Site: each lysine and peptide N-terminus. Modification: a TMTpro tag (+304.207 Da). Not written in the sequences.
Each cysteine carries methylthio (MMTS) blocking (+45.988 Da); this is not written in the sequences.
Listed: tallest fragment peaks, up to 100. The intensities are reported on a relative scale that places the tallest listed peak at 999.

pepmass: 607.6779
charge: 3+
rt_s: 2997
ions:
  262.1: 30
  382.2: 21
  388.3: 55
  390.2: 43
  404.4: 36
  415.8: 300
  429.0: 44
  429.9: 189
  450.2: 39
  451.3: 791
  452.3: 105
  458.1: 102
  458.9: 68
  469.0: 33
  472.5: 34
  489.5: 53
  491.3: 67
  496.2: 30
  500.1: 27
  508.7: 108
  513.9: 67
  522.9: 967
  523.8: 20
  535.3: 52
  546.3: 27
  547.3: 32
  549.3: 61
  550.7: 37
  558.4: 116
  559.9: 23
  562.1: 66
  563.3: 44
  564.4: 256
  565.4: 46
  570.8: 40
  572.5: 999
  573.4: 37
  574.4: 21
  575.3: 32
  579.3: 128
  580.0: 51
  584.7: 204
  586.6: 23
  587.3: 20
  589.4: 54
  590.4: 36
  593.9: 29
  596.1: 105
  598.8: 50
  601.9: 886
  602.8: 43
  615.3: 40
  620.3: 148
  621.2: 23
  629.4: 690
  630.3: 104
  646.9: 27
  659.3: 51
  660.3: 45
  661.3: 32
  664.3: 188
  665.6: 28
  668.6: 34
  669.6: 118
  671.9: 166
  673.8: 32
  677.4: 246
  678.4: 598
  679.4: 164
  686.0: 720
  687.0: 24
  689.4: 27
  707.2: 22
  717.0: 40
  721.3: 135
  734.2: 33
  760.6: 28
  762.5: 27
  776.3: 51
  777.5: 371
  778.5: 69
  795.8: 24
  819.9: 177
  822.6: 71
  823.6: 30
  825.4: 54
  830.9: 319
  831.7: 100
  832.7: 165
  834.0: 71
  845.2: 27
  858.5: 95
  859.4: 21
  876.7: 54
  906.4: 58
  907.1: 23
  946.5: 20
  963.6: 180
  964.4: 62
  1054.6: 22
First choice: VMEGHGEVNIK, 0.99
Modified residues: only the fixed ones
Elemental formula: C67[13C]14H135N17[15N]4O23S
Bond coverage: 9 of 10
From protein: ALK tyrosine kinase receptor (ALK, Q9UM73)
Location: 972-982
Fragment ions: b5(2+) or y9(3+) = 429.9, y1 = 451.3, y1 M+1 = 452.3, b6(2+) = 458.1, b7(2+) = 522.9, b2 = 535.3, y2 = 564.4, y2 M+1 = 565.4, b8(2+) = 572.5, y8(2+) = 579.3, parent-H2O(3+) = 601.9, b9-H2O(2+) = 620.3, b9(2+) = 629.4, b3 = 664.3, y3 = 678.4, y3 M+1 = 679.4, b10(2+) = 686.0, b4 = 721.3, y4 = 777.5, y4 M+1 = 778.5, b5 = 858.5, b5 M+1 = 859.4, y5 = 906.4, y6 = 963.6, y6 M+1 = 964.4

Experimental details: The sample was taken from Homo sapiens. Streptavidin pull-down of biotinylated proteins, on-bead LysC/trypsin digestion, TMTpro 16-plex labelling, high-pH reversed-phase fractionation into 5 fractions; nanoLC C18 on Orbitrap Fusion Lumos, SPS-MS3 reporter quantitation. Conditions of this sample: strain: neuroblastoma cell line expressing inducible ALK-BirA*; material: cells; extract: streptavidin pull-down of biotinylated proteins. The proteins had been digested by trypsin. Fragmentation by CID; spectra measured on Orbitrap Fusion Lumos. The fragment scans are low resolution (about ±0.5 m/z).